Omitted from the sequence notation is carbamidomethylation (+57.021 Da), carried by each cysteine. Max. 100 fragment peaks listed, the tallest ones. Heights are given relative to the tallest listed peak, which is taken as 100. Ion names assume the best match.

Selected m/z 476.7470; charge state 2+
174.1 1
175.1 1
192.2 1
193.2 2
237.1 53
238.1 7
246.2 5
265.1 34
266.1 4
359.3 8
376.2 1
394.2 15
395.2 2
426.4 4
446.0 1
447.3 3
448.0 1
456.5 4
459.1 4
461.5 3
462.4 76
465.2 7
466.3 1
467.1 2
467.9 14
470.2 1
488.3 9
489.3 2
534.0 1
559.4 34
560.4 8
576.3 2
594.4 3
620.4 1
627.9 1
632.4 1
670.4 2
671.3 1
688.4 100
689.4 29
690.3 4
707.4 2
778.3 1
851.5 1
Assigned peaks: 246.2 y2+ | 359.3 y3+ | 488.3 y4+ | 559.4 y5+ | 688.4 y6+ | 426.4 y7++ | 265.1 b2+ | 394.2 b3+ | 465.2 b4+ | 594.4 b5+ | 707.4 b6+ | 670.4 y6-H2O+ | 447.3 b4-H2O+ | 237.1 a2+ | 467.9 p-H2O++ | 395.2 b3+ 13C | 466.3 b4+ 13C | 489.3 y4+ 13C | 560.4 y5+ 13C
Peptide: TYEAELAR [secure, 99%]
Mass error: +13.9 ppm
Bonds covered: 6 of 7

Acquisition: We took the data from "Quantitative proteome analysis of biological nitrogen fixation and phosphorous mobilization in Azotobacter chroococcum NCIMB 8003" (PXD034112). Cells washed in phosphate buffer, sonicated, proteins precipitated with 2D Clean-Up kit, resuspended in urea buffer; label-free LC-MS/MS on Orbitrap Fusion. The sample: organism: Azotobacter chroococcum; strain: NCIMB 8003; material: cells. The peptides come from proteins digested with trypsin. The measurements used Orbitrap Fusion as the mass spectrometer and CID for fragmentation. Fragment masses are of low resolution, good to about 0.5 m/z.